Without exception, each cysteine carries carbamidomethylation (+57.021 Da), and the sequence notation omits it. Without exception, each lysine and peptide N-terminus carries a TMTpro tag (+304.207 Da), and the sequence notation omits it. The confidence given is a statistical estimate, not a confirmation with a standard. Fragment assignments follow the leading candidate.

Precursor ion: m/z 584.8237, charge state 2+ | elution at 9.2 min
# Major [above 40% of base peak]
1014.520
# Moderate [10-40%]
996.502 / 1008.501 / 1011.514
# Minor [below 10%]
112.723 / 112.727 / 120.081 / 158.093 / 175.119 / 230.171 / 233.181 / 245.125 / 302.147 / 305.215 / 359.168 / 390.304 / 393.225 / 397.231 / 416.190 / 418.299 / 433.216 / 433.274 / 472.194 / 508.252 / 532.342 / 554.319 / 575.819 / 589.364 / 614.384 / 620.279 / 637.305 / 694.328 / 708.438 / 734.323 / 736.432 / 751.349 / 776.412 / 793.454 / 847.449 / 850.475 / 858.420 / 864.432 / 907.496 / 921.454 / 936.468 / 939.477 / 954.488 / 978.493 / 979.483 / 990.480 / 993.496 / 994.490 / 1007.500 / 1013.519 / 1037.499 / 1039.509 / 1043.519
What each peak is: 175.12 -> y1; 433.22 -> y5; 637.31 -> y7; 694.33 -> y8; 751.35 -> y9; 418.30 -> b1; 532.34 -> b3; 589.36 -> b4; 736.43 -> b5; 793.45 -> b6; 850.48 -> b7; 907.50 -> b8; 158.09 -> y1-NH3; 245.13 -> y2-NH3; 302.15 -> y3-NH3; 359.17 -> y4-NH3; 416.19 -> y5-NH3; 620.28 -> y7-NH3; 734.32 -> y9-NH3; 390.30 -> a1; 708.44 -> a5; 575.82 -> precursor-H2O(2+); 120.08 -> immonium F; 305.22 -> cleaved tag
Sequences that fit:
1. LGGGFGGGSR | 99%
Precursor error: +0.6 ppm; Bonds covered: 9 of 9; Species: Homo sapiens; Peptide ends: one end was not made by the enzyme; Residues the ladder does not order: none

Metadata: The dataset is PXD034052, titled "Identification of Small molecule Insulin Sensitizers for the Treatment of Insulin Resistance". Taxon: Mus musculus. Proteolytic enzyme: trypsin. Acquired on Orbitrap Eclipse with HCD.